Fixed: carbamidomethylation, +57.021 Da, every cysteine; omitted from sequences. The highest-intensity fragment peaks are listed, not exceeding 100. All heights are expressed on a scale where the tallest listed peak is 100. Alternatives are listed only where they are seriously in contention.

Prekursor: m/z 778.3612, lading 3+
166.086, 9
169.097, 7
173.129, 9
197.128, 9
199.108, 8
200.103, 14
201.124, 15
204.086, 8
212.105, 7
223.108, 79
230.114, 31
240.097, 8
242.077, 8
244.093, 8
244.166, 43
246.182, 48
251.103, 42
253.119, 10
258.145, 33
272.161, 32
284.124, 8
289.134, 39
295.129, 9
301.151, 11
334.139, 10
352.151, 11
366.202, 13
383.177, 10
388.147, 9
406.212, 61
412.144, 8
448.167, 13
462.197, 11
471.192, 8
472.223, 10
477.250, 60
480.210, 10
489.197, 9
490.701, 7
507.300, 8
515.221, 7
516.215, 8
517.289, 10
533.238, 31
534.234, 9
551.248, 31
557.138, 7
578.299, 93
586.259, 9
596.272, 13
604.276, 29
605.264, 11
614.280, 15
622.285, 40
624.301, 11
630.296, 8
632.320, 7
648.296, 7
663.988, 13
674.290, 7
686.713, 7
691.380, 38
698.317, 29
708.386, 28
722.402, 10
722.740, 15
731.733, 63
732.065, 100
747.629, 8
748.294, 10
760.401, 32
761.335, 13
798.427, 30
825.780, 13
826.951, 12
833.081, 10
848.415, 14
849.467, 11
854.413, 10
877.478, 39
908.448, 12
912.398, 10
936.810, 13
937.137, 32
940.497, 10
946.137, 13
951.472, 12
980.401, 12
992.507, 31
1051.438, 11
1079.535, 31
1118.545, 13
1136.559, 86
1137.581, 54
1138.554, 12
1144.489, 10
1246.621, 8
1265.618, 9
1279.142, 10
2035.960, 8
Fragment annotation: y2 +KV = 246.18, y3 +C = 406.21, y4 +A = 477.25, y5 +T = 578.30, y6 +L = 691.38, y8 +VS = 877.48, y9 +D = 992.51, y10 +S = 1079.54, y11 +G = 1136.56, b2 +SY = 251.10, b3 +T = 352.15, b4 +Q = 480.21, b5 +A = 551.25, b6 +A = 622.29, y7-H2O = 760.40, y11-H2O = 1118.55, y12-H2O = 1246.62, y12-NH3++ = 624.30, b3-H2O = 334.14, b4-H2O = 462.20, b5-H2O = 533.24, b6-H2O = 604.28, b6-NH3 = 605.26, b10-H2O = 980.40, b11-H2O = 1051.44, a2 = 223.11, internal SL-CO = 173.13, internal QA = 200.10, internal SL = 201.12, internal TQ-H2O = 212.11, internal TQ = 230.11, internal CK = 289.13, internal TQA = 301.15, internal QGSD = 388.15
Call: SYTQAASSDSAQGSDVSLTACKV (0.99)
Modified residues: only the fixed ones
Formula: C94H153N27O40S
Error: +5.5 ppm
Explained intensity: 50%
Source protein: HLA class I histocompatibility antigen, A alpha chain (HLA-A, P04439)
Organism: Homo sapiens
Residues the ladder does not order: S1-Y2, S7-Q12, V16-S17, K22-V23

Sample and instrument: The sample is from Homo sapiens. The sample: material: glioblastoma cell line cells. Fragmentation: HCD.